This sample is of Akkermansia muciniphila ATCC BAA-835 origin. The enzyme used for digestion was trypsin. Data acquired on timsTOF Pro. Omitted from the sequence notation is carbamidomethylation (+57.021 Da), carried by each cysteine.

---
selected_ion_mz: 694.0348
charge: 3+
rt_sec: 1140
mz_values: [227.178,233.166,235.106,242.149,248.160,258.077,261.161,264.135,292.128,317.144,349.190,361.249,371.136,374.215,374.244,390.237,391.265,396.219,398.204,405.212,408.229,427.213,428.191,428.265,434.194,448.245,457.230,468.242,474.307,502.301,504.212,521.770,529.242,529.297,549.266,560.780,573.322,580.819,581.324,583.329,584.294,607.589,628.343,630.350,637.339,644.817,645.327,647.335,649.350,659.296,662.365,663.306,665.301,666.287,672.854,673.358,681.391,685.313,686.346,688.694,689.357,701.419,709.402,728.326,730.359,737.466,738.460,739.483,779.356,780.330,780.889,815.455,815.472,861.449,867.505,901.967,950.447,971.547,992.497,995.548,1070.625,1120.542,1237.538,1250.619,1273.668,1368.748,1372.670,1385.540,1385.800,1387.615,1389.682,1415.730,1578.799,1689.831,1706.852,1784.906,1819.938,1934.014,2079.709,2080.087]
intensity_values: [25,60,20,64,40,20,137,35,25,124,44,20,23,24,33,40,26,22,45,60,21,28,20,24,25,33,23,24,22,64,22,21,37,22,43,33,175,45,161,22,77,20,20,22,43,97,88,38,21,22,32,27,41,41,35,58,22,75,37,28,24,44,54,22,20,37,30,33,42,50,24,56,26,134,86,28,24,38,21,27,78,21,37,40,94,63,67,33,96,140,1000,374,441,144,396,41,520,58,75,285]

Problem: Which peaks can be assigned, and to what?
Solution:
y2 +TK: 248.160
y3 +I: 361.249
y5 +PD: 573.322
y6 +K: 701.419
y7 +N: 815.455
y7(2+): 408.229
y9(2+) +EL: 529.297
y11 +SE: 1273.668
y11(2+): 637.339
y12(2+) +A: 672.854
y13 +A: 1415.730
y14 +Y: 1578.799
y15 +Q: 1706.852
y16 +L: 1819.938
b2 +FL: 261.161
b3 +L: 374.244
b4 +Q: 502.301
b17: 1934.014
y14-H2O(2+): 780.889
y15-NH3: 1689.831
y16-NH3(2+): 901.967
a2: 233.166
a4: 474.307
prec: 2080.087
internal LQY: 405.212

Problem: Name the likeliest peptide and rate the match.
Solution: FLLQYAASEELNKPDITK (confidence 0.99)

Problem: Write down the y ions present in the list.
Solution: y2, y3, y5, y6, y7, y9, y11, y12, y13, y14, y15 and y16.